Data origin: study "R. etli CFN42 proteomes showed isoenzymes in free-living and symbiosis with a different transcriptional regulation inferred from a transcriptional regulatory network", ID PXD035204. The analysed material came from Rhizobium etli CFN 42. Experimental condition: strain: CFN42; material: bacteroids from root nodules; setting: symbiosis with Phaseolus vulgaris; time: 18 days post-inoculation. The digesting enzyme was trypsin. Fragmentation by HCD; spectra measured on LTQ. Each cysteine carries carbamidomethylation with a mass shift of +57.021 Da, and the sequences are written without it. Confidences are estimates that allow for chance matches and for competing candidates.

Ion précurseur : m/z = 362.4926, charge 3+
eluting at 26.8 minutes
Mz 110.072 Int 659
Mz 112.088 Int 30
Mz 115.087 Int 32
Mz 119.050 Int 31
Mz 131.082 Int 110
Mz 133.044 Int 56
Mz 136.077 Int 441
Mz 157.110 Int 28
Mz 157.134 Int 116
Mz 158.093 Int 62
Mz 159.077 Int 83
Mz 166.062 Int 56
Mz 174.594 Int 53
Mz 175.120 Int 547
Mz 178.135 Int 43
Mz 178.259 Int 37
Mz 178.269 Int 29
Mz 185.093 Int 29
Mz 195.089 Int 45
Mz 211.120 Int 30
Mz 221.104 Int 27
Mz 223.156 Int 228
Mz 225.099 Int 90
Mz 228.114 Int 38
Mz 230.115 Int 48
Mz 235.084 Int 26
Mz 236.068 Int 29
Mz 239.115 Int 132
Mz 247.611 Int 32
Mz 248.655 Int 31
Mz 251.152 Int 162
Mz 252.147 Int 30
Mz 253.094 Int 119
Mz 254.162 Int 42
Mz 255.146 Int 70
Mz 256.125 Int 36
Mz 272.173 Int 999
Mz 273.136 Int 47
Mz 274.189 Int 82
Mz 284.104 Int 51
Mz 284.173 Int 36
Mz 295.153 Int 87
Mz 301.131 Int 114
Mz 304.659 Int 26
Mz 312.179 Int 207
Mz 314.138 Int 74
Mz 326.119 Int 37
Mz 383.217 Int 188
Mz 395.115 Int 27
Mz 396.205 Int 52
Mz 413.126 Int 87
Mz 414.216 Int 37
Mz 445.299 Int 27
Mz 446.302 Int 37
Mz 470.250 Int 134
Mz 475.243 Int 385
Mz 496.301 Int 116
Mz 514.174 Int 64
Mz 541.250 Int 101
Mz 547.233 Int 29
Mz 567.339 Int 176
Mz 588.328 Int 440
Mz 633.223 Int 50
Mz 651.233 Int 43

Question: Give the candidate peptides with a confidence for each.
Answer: YHTHCDPR, 0.95

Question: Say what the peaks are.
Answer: 110.072 (H immonium), 112.088 (R-17 immonium), 133.044 (C(cam) immonium), 136.077 (Y immonium), 157.110 (y1-18), 158.093 (y1-17), 175.120 (y1), 211.120 (int HT-28), 221.104 (int HT-18), 239.115 (int HT), 254.162 (y2-18), 255.146 (y2-17), 272.173 (y2), 273.136 (a2), 301.131 (b2), 413.126 (int HCD), 514.174 (int THCD), 547.233 (y4)

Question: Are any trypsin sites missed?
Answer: Zero.

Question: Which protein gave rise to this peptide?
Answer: Phospho-2-dehydro-3-deoxyheptonate aldolase (aroF, Q2K7N1), residues 420 to 427.